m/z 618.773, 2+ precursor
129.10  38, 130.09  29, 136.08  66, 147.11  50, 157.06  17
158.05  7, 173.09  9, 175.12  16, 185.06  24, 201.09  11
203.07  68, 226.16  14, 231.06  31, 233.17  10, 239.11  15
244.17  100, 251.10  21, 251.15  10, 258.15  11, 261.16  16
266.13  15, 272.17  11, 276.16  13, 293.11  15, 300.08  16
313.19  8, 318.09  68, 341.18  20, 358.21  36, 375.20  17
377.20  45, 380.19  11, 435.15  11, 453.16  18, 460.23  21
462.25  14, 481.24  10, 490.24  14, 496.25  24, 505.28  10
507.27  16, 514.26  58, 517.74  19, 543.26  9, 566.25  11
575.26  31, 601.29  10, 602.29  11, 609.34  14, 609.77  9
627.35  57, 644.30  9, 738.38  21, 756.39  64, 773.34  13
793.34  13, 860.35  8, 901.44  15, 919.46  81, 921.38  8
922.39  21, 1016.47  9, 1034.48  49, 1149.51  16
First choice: SN(deam)DYELHTEK
Reliability: high, 99%
Intensity explained: 68%
Bond coverage: 9 of 9
Observed mass: 1235.531 Da
Order not fixed by the main ion series: none
Peaks accounted for:
129.10  38 "y1-H2O+", 130.09  29 "y1-NH3+", 136.08  66 "immonium Y", 147.11  50 "y1+", 157.06  17 "n/a"
158.05  7 "n/a", 173.09  9 "n/a", 175.12  16 "n/a", 185.06  24 "b2-H2O+", 201.09  11 "n/a"
203.07  68 "b2+", 226.16  14 "n/a", 231.06  31 "int(N(deam)D)", 233.17  10 "n/a", 239.11  15 "int(HT)"
244.17  100 "n/a", 251.10  21 "n/a", 251.15  10 "int(LH)", 258.15  11 "y2-H2O+", 261.16  16 "n/a"
266.13  15 "n/a", 272.17  11 "n/a", 276.16  13 "y2+", 293.11  15 "int(YE)", 300.08  16 "b3-H2O+"
313.19  8 "n/a", 318.09  68 "b3+", 341.18  20 "n/a", 358.21  36 "n/a", 375.20  17 "n/a"
377.20  45 "y3+", 380.19  11 "int(ELH)", 435.15  11 "n/a", 453.16  18 "n/a", 460.23  21 "y7++"
462.25  14 "n/a", 481.24  10 "int(ELHT)", 490.24  14 "n/a", 496.25  24 "y4-H2O+", 505.28  10 "n/a"
507.27  16 "n/a", 514.26  58 "y4+", 517.74  19 "y8++", 543.26  9 "int(YELH)", 566.25  11 "y9-H2O++"
575.26  31 "y9++", 601.29  10 "n/a", 602.29  11 "n/a", 609.34  14 "y5-H2O+", 609.77  9 "prec-H2O++"
627.35  57 "y5+", 644.30  9 "n/a", 738.38  21 "y6-H2O+", 756.39  64 "y6+", 773.34  13 "n/a"
793.34  13 "n/a", 860.35  8 "b7+", 901.44  15 "y7-H2O+", 919.46  81 "y7+", 921.38  8 "n/a"
922.39  21 "n/a", 1016.47  9 "y8-H2O+", 1034.48  49 "y8+", 1149.51  16 "y9+"

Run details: The sample under study is from Bombyx mori. Conditions of this sample: material: whole animal; time: pupa, day 3 post-pupation; stage: pupa. Proteins were proteolysed with trypsin. Instrument: Orbitrap Exploris 480 (fragmentation by HCD).